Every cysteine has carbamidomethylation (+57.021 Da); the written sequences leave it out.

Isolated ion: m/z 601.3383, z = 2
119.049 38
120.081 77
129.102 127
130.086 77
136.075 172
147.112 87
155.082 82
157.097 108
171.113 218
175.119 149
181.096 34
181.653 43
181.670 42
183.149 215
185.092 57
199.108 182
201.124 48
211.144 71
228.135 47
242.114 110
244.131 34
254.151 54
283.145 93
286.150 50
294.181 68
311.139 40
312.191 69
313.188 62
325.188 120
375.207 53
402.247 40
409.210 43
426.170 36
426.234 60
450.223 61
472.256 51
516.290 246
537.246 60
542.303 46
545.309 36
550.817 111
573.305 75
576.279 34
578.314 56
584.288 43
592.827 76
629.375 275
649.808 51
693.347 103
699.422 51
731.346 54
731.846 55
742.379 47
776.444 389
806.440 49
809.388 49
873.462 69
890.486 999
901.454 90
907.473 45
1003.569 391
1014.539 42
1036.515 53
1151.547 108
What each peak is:
175.119: y1
402.247: y3
516.290: y4
629.375: y5
776.444: y6
890.486: y7
1003.569: y8
550.817: y9²⁺
199.108: b2
312.191: b3
426.234: b4
573.305: b5
286.150: y2-NH3
873.462: y7-NH3
542.303: y9-NH3²⁺
181.096: b2-H2O
294.181: b3-H2O
409.210: b4-NH3
171.113: a2
545.309: a5
592.827: parent-NH3²⁺
183.149: int. PI-CO
211.144: int. PI
228.135: int. IN
325.188: int. PIN
472.256: int. PINF
120.081: imm F
Proposed sequence: TPINFINVQR
Confidence: 99%
Next best: none
Modified residues: none | Elemental formula: C54H88N16O15 | Theoretical neutral mass: 1200.6615 Da | Share of listed intensity explained: 64% | Bonds covered: 8 of 9 | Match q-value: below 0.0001 | Protein's organism: Mycobacterium tuberculosis
Further peaks fit a co-eluting peptide: SPGVYFDETIDKSTDK (3+, m/z 601.29): y1 147.112, b2 185.092, b3 242.114, y4 450.223, y5 578.314, y6 693.347, y8 907.473, y9 1036.515, y10 1151.547

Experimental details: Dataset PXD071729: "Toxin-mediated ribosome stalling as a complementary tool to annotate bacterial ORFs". Taxon: Mycobacterium tuberculosis H37Rv. The proteins were cleaved with trypsin. Note that the instrument was Orbitrap Eclipse.